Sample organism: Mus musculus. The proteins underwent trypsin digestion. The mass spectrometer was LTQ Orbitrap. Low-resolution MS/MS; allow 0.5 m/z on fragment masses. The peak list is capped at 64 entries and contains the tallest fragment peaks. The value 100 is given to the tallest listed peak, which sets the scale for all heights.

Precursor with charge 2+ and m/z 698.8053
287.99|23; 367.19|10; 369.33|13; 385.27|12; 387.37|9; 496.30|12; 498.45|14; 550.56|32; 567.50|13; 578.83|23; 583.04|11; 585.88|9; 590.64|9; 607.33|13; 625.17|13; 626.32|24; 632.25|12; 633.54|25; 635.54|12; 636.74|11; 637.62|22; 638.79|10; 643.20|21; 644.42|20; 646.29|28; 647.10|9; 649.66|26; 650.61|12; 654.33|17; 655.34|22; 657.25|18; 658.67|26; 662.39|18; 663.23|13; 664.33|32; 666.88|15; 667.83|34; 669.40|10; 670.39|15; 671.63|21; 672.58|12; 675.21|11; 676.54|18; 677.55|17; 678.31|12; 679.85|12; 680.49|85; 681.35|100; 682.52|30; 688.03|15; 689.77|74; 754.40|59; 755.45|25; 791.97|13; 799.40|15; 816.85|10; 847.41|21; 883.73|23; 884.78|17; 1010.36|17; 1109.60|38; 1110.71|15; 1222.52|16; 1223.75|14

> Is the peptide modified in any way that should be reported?
Yes. Reportable: cyclisation to pyroglutamate on the N-terminus and oxidation on M8.

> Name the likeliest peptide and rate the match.
(pyro)-QEGSEEGM(ox)YVLR
Estimated confidence: 0.99

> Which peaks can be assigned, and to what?
mz,ion
387.37,y3
754.40,y6
883.73,y7
385.27,b4
643.20,b6
847.41,b8
1010.36,b9
1109.60,b10
1222.52,b11
680.49,y5-NH3
367.19,b4-H2O
496.30,b5-H2O
626.32,b6-NH3
550.56,y4 or y9 2+
689.77,p-H2O 2+
755.45,y6 iso1
1110.71,b10 iso1